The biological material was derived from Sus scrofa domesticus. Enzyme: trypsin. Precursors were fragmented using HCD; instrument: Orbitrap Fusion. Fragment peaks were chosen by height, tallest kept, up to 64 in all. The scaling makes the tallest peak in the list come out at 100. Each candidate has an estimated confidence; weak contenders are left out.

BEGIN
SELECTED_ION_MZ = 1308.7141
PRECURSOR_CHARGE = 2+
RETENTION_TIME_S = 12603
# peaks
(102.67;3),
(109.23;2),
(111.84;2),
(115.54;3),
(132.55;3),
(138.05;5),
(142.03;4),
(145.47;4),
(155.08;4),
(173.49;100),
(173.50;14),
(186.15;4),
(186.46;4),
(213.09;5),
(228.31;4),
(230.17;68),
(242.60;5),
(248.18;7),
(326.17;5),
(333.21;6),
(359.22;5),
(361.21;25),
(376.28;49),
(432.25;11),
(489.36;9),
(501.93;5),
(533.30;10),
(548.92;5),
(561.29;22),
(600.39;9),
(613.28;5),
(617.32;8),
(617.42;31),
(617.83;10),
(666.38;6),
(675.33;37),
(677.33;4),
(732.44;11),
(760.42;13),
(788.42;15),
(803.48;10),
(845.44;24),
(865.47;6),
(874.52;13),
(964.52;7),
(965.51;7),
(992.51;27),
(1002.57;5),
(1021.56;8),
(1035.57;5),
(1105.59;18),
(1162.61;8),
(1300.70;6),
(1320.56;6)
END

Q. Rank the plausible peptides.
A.
1. [TMT6plex]-MAENLGFLGPLQNQAADQIK[TMT6plex], probability 0.99

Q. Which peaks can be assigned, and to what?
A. 155.08 -> internal GP, 230.17 -> intact tag, 333.21 -> a1+, 361.21 -> b1+, 376.28 -> y1+, 432.25 -> b2+, 489.36 -> y2+, 533.30 -> a3+, 561.29 -> b3+, 600.39 -> y3-NH3+, 617.42 -> y3+, 675.33 -> b4+, 732.44 -> y4+, 760.42 -> a5+, 788.42 -> b5+, 803.48 -> y5+, 845.44 -> b6+, 874.52 -> y6+, 964.52 -> a7+, 992.51 -> b7+, 1002.57 -> y7+, 1105.59 -> b8+, 1162.61 -> b9+

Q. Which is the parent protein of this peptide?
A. Succinate--CoA ligase [GDP-forming] subunit beta, mitochondrial (SUCLG2, P53590), residues 208 to 227 (other genes whose proteins hold it: 1).